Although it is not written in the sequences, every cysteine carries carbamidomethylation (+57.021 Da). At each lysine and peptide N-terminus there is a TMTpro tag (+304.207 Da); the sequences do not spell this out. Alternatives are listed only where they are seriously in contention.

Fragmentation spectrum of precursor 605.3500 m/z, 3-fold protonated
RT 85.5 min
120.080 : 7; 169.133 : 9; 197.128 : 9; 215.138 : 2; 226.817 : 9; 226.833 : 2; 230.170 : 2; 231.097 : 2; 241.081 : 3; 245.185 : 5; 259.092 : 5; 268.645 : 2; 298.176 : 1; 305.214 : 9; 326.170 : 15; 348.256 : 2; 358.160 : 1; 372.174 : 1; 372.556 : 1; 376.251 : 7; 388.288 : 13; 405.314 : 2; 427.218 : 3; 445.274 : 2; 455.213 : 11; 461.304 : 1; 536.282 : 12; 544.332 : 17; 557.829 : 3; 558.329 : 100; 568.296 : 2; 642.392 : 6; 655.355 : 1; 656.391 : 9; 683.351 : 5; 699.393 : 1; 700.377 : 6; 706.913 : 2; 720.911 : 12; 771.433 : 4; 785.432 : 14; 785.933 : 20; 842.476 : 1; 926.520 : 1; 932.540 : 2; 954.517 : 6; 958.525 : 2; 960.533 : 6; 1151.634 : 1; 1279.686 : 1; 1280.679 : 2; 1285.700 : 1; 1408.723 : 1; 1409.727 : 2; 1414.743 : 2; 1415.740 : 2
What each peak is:
mz,ion
120.080,imm. F
169.133,int(PV-CO)
197.128,int(PV)
231.097,int(EE-CO)
241.081,int(EE-H2O)
245.185,y2+
259.092,int(EE)
305.214,whole tag
326.170,int(PVE)
348.256,a1+
358.160,int(VEE)
372.174,int(EEL)
376.251,b1+
455.213,int(PVEE)
536.282,b2+
558.329,b4++
568.296,int(PVEEL)
655.355,a3+
656.391,b6++
683.351,b3+
699.393,y6+
720.911,b7++
785.432,b8++
785.933,b8++ isotope
Possible identities:
1. ACFKPVEELL	99%
Modifications: only the fixed ones; Precursor error: -1.3 ppm; Share of listed intensity explained: 71%; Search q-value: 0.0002; Neutral mass: 1813.028 Da

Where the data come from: Proteolytic enzyme: trypsin. What were the spectra measured on? Orbitrap Fusion Lumos.